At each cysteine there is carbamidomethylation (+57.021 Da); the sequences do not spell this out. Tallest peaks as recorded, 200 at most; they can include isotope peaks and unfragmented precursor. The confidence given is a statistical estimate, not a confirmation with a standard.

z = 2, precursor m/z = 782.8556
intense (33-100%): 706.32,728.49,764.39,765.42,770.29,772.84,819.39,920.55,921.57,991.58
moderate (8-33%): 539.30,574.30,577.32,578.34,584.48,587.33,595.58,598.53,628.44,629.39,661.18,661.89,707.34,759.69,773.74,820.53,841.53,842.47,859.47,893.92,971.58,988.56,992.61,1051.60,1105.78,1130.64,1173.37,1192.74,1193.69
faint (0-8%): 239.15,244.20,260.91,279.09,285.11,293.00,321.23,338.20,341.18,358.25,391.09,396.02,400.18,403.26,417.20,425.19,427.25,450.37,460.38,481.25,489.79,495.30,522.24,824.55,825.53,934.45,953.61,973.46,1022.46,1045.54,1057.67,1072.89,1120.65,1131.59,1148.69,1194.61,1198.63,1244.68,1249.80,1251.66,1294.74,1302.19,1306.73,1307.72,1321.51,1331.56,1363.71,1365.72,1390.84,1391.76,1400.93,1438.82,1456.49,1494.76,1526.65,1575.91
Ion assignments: 417.20: y4, 577.32: y5 +C, 706.32: y6 +E, 819.39: y7 +L, 920.55: y8 +T, 991.58: y9 +A, 1105.78: y10 +N, 1192.74: y11 +S, 244.20: b3 +SGV, 460.38: b5 +ES, 574.30: b6 +N, 859.47: b9 +ATL, 988.56: b10 +E, 1148.69: b11 +C, 973.46: y9-H2O, 628.44: b7-NH3, 728.49: b8-H2O, 841.53: b9-H2O, 971.58: b10-NH3, 1130.64: b11-H2O, 1244.68: b13-H2O, 1120.65: a11, 578.34: y5 M+1, 629.39: b7-NH3 M+1, 707.34: y6 M+1, 921.57: y8 M+1, 992.61: y9 M+1, 1193.69: y11 M+1
Top hit: SGVESNATLECGGQR (almost certain)
PTMs: only the fixed ones
Elemental formula: C60H101N21O26S
Precursor mass error: +1.2 ppm
Explained intensity: 44%
Bonds covered: 9 of 14
Measured neutral mass: 1563.697 Da
Residues whose order the peaks leave open: S1-V3, G12-R15

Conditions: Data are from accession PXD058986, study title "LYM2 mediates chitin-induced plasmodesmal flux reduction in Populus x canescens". Sample species: Populus tremula x Populus alba. The study asks whether poplar LYM2 paralogs and PcLYM2-2 splice variants are made as proteins and bind chitin. Leaf protein extracts of soil-grown grey poplar were enriched on chitin magnetic beads, and the pull-downs were separated by SDS-PAGE, digested in-gel and analysed by LC-MS/MS; there is no control group. The sample: strain: INRA 717-1B4; material: leaf; extract: chitin bead affinity pull-down, SDS-PAGE gel slice in-gel tryptic digest. Protease: trypsin. The instrument used was LTQ Orbitrap Velos. Fragments were measured at unit resolution, so match them within 0.5 m/z.